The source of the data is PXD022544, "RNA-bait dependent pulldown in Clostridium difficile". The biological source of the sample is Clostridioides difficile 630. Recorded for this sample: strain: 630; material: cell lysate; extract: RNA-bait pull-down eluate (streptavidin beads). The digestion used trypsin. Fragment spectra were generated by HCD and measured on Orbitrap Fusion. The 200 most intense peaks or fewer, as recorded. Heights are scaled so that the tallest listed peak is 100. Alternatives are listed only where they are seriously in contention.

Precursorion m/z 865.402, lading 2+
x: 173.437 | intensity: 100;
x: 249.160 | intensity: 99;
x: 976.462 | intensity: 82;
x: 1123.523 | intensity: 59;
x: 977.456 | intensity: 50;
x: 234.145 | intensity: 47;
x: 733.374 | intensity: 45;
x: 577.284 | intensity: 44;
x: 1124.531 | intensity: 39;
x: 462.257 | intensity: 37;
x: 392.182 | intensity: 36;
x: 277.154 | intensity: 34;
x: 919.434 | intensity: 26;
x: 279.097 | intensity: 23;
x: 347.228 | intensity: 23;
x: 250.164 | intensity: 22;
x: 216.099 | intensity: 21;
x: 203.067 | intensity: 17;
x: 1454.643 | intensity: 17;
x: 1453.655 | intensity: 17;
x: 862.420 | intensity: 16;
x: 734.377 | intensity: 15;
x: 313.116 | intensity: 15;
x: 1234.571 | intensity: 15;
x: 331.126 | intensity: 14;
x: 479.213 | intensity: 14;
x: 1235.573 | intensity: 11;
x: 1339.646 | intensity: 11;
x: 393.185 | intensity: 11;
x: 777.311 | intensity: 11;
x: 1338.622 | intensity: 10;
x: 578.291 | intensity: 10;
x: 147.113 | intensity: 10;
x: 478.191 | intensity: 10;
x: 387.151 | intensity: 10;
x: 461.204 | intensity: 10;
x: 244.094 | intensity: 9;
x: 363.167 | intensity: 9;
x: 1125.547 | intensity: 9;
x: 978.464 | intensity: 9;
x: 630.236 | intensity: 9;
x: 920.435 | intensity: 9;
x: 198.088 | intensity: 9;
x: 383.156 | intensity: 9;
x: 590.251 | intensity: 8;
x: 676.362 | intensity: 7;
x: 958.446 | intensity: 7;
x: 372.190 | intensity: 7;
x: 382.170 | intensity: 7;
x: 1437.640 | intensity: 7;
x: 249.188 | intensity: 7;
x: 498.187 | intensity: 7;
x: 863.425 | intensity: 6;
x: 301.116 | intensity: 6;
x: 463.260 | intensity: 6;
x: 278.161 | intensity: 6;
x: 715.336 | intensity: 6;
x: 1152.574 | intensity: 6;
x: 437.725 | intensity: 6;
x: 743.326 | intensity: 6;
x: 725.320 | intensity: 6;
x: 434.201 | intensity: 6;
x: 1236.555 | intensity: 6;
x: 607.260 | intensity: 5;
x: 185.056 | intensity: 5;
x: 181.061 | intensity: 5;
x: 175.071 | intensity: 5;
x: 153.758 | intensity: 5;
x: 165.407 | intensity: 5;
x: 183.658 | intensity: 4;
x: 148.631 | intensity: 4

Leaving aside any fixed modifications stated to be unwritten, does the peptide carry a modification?
No, none to report.

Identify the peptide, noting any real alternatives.
LYDSQFGGEGVDDISK
Confidence in the match: firm

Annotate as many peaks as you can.
249.160 is a2, 976.462 is y10, 1123.523 is y11, 234.145 is y2, 733.374 is y7, 577.284 is y5, 1124.531 is y11 M+1, 462.257 is y4, 392.182 is b3, 277.154 is b2, 919.434 is y9, 279.097 is internal YD, 347.228 is y3, 250.164 is a2 M+1, 216.099 is internal SQ, 203.067 is internal DS, 1453.655 is y14, 862.420 is y8, 734.377 is y7 M+1, 313.116 is internal DSQ-18, 1234.571 is y12-17, 331.126 is internal DSQ, 479.213 is b4, 1235.573 is y12-17 M+1, 393.185 is b3 M+1, 1338.622 is y13, 578.291 is y5 M+1, 147.113 is y1, 478.191 is internal DSQF, 387.151 is internal GVDD, 461.204 is b4-18, 244.094 is internal GGE, 363.167 is internal SQF, 920.435 is y9 M+1, 198.088 is internal SQ-18, 590.251 is b5-17, 676.362 is y6, 958.446 is y10-18, 863.425 is y8 M+1, 301.116 is internal GGEG, 463.260 is y4 M+1, 185.056 is internal DS-18, 175.071 is internal DS-28